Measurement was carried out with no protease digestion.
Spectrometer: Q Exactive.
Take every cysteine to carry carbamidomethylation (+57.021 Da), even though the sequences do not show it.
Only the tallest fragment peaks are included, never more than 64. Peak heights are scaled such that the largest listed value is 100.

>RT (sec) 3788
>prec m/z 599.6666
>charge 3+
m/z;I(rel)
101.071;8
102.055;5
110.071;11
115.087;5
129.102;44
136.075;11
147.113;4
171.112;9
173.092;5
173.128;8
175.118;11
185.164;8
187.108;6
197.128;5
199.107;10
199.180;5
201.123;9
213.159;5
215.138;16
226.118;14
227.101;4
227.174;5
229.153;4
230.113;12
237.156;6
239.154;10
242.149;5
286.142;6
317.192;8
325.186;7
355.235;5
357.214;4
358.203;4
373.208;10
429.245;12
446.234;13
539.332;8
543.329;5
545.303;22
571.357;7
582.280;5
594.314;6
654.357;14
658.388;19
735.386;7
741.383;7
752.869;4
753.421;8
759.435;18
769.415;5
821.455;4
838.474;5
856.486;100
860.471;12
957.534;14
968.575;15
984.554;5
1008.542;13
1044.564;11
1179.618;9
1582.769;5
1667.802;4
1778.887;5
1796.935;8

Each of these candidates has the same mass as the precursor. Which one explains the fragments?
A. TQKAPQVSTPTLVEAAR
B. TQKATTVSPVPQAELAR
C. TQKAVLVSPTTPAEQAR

TQKAPQVSTPTLVEAAR, option A. Matched b and y ions per candidate: 14 for A, 4 for B and 4 for C.

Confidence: 99%
Peak assignments:
m/z 175.118: y1
m/z 317.192: y3
m/z 446.234: y4
m/z 545.303: y5
m/z 658.388: y6
m/z 759.435: y7
m/z 856.486: y8
m/z 957.534: y9
m/z 1044.564: y10
m/z 230.113: b2
m/z 358.203: b3
m/z 429.245: b4
m/z 654.357: b6
m/z 753.421: b7
m/z 838.474: y8-H2O
m/z 171.112: internal TP-CO
m/z 185.164: internal LV-CO
m/z 187.108: internal VS
m/z 197.128: internal TL-H2O
m/z 199.107: internal TP
m/z 213.159: internal LV
m/z 215.138: internal TL
m/z 226.118: internal PQ
m/z 325.186: internal PQV
m/z 101.071: imm(Q)
m/z 102.055: imm(E)